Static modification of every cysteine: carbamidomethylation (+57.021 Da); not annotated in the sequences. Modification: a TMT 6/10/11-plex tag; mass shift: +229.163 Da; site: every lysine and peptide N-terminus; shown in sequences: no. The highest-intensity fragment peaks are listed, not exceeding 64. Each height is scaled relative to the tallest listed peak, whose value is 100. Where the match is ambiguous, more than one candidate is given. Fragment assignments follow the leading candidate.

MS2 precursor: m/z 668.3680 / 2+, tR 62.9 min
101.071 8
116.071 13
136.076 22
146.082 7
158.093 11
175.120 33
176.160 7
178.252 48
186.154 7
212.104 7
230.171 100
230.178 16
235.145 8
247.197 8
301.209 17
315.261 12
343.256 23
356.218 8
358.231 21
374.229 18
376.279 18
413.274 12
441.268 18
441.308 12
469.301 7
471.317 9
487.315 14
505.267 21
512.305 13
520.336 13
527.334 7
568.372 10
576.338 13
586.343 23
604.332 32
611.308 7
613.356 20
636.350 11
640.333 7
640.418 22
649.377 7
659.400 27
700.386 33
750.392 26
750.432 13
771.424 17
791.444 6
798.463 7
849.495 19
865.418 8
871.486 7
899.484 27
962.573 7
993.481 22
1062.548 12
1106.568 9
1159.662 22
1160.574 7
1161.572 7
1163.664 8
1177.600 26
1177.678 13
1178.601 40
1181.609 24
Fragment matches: y1 175.120 | y5 636.350 | y6 750.392 | y7 865.418 | y8 993.481 | b1 343.256 | b2 471.317 | b3 586.343 | b4 700.386 | b5 771.424 | b6 899.484 | b7 1062.548 | y1-NH3 158.093 | a1 315.261 | a6 871.486 | Imm-Q 101.071 | Imm-Y 136.076 | cleaved tag 230.171
Putative peptide: IQDNAQYVR - 99%
Calculated mass: 1334.7146 Da; Mass error: +5.2 ppm; Share of listed intensity explained: 37%; Protein: DNA gyrase subunit B (gyrB, B8FXX0); Protein positions: 632-640; Protein's organism: Desulfitobacterium hafniense; Termini: one end was not made by the enzyme

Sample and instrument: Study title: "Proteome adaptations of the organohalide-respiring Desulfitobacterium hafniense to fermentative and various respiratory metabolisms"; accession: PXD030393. Species of origin: Desulfitobacterium hafniense DCB-2. Sample details: strain: DCB-2; material: cells; extract: OFF-Gel peptide fraction; fraction: 06. Digestion enzyme: trypsin. Data were collected with HCD fragmentation on Orbitrap Fusion Lumos.